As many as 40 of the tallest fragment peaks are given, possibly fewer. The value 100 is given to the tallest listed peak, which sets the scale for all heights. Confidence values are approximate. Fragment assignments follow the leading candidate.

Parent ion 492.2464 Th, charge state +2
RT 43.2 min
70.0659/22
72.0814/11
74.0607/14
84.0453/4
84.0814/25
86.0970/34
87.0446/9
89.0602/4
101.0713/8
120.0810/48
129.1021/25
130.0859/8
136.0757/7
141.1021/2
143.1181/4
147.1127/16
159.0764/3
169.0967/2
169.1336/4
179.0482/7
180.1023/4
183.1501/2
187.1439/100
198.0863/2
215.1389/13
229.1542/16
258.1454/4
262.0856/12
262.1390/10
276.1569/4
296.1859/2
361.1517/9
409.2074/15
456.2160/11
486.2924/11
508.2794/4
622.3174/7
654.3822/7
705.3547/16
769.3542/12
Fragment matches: y1 (147.11) | y2 (262.14) | y3 (409.21) | y4 (508.28) | y5 (622.32) | y6 (769.35) | b2 (215.14) | y1-H2O (129.10) | y1-NH3 (130.09) | y6-CH4SO (705.35) | a1 (74.06) | a2 (187.14) | internal M(+15.99)N (262.09) | internal M(+15.99)NV (361.15) | imm(V) (72.08) | imm(K-NH3) (84.08) | imm(L/I) (86.10) | imm(F) (120.08)
Ranked matches:
- TLM(+15.99)NVFDK | very strong
Elemental formula: C43H70N10O14S
Matched intensity: 73%
Stretches of unproven order: T1-L2

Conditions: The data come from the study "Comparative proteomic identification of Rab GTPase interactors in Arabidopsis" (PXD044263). Sample species: Arabidopsis thaliana. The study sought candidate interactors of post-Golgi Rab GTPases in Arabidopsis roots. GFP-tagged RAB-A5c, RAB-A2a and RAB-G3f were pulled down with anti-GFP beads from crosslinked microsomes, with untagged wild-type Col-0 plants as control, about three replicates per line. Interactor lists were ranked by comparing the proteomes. Experimental condition: strain: Col-0; material: roots; treatment: naphthyl acetic acid; dose: 5 µM; time: 3 days after treatment (17 days growth); medium: 0.3x Murashige and Skoog, 1% sucrose, liquid; extract: anti-GFP co-immunoprecipitation of crosslinked microsomes. The digestion used trypsin. MS instrument: Q Exactive.